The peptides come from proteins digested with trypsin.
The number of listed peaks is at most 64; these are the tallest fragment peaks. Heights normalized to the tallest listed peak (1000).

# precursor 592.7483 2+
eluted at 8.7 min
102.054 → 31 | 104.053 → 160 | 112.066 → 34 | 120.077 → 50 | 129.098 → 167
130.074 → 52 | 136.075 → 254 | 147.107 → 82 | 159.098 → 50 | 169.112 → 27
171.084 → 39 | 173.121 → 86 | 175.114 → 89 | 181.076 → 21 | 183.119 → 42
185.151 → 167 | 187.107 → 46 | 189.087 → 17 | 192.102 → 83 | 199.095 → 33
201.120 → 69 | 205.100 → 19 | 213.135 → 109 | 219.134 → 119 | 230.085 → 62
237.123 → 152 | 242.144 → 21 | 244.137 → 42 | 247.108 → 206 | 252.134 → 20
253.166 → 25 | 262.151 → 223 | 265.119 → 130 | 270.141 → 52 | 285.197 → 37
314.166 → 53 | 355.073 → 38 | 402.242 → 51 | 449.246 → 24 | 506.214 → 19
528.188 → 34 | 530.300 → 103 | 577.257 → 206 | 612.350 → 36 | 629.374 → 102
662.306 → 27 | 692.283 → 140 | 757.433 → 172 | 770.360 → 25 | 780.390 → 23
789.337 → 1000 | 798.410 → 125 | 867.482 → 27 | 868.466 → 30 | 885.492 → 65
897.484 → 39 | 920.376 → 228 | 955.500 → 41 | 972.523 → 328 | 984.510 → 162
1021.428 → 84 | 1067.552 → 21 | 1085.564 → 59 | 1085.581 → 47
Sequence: YTMPDAEDSR
P(correct): 99%
Elemental formula: C48H73N13O20S
Explained intensity: 47%
Neutral mass: 1183.482 Da
Termini: one end was not made by the enzyme
Order taken from the database: E7-D8, S9-R10
Annotation: y2+ = 262.151; y4+ = 506.214; y5+ = 577.257; y6+ = 692.283; y7+ = 789.337; y8+ = 920.376; y9+ = 1021.428; b2+ = 265.119; y2-H2O+ = 244.137; b2-H2O+ = 247.108; a2+ = 237.123; imm E = 102.054; imm M = 104.053; imm Y = 136.075